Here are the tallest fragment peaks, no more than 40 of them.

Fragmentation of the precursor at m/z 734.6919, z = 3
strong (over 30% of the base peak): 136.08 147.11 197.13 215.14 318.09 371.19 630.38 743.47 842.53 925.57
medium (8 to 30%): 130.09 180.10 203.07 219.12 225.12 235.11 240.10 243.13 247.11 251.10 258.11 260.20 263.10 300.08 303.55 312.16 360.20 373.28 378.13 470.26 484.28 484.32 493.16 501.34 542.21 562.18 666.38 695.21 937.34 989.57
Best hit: ELSDDFDDYIM(ox)VIEQIIK
Conf.: very strong
Mods: oxidation on M11
Formula: C98H152N20O35S
Precursor mass error: +4.0 ppm
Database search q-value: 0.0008
Protein match: Complement C3 (C3, A0A9L0RG95)
Residues: 1626-1643
Order taken from the database: E1-L2, S3-D8, Y9-I10
Fragment matches: y1-NH3 at 130.09, imm(Y) at 136.08, y1 at 147.11, int(SD) at 203.07, a2 at 215.14, int(M(ox)V-CO) at 219.12, b2-H2O at 225.12, int(DF-CO) at 235.11, int(EQ-H2O) at 240.10, b2 at 243.13, int(M(ox)V) at 247.11, int(EQ) at 258.11, y2 at 260.20, int(DF) at 263.10, int(SDD-H2O) at 300.08, b3-H2O at 312.16, int(SDD) at 318.09, int(IM(ox)V) at 360.20, int(IEQ) at 371.19, y3 at 373.28, int(DDF) at 378.13, int(VIEQ) at 470.26, int(IEQI) at 484.28, y4-NH3 at 484.32, int(DDFD) at 493.16, y4 at 501.34, b5-H2O at 542.21, y5 at 630.38, y6 at 743.47, y7 at 842.53, y8-CH4SO at 925.57, b8 at 937.34, y8 at 989.57

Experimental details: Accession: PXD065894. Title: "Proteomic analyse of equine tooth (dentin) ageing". Organism: Equus caballus. Dentin powder decalcified with EDTA, then guanidine hydrochloride extraction, dialysis, trypsin digestion, C18 ZipTip desalting; nano-LC C18 90 min gradient, Q Exactive HF DDA top16 HCD, label-free quantification. Experimental condition: material: dentin. Protein cleavage by trypsin. The mass spectrometer used for acquisition was Q Exactive HF.